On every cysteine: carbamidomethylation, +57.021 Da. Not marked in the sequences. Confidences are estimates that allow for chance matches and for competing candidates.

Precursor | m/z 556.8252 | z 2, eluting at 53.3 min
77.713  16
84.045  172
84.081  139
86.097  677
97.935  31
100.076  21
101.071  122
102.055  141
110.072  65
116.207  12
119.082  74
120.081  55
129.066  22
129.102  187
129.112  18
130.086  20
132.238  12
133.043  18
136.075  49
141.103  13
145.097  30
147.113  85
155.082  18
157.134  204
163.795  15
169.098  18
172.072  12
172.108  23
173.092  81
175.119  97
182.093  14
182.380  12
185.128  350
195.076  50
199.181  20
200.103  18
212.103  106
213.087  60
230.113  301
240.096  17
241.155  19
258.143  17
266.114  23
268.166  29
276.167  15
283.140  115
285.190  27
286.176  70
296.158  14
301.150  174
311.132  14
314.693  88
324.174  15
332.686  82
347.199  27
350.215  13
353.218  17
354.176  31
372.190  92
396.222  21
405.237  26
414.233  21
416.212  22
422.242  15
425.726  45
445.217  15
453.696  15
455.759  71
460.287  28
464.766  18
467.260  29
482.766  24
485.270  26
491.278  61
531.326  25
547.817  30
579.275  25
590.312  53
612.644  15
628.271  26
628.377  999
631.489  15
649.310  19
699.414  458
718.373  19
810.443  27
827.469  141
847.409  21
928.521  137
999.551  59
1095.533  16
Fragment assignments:
y1 +R	175.119
y2 +T	276.167
y3 +A	347.199
y4 +L	460.287
y5 +A	531.326
y6 +P	628.377
y6 2+	314.693
y7 +A	699.414
y7 2+	350.215
y8 +Q	827.469
y9 +T	928.521
y9 2+	464.766
y10 +A	999.551
b2 +IA	185.128
b3 +T	286.176
b4 +Q	414.233
b5 +A	485.270
y8-NH3	810.443
y8-H2O 2+	405.237
y9-H2O 2+	455.759
y10-H2O 2+	491.278
b3-H2O	268.166
b4-H2O	396.222
b5-H2O	467.260
a2	157.134
precursor-H2O 2+	547.817
int AP-CO	141.103
int AT-CO	145.097
int AT-H2O	155.082
int AP	169.098
int QA-CO	172.108
int AT	173.092
int QA	200.103
int TQ-H2O	212.103
int TQ	230.113
int ATQ-H2O	283.140
int ATQ	301.150
int APAL	353.218
int ATQA	372.190
imm(Q-NH3)	84.045
imm(L/I)	86.097
imm(Q)	101.071
Peptide matches:
#1 IATQAPALATR 0.99
Calculated monoisotopic mass: 1111.6350 Da | Explained intensity: 74% | Backbone bonds with an ion: 10 of 10 | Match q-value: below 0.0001 | Protein: ATP synthase subunit (NEMVEDRAFT_v1g186925, A7S8G1) | Species: Nematostella vectensis | Observed mass: 1111.636 Da

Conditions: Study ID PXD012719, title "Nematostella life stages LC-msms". The sample was taken from Nematostella vectensis. The protein sample was treated with trypsin for digestion. Peptides were fragmented with HCD and the spectra were recorded on Q Exactive.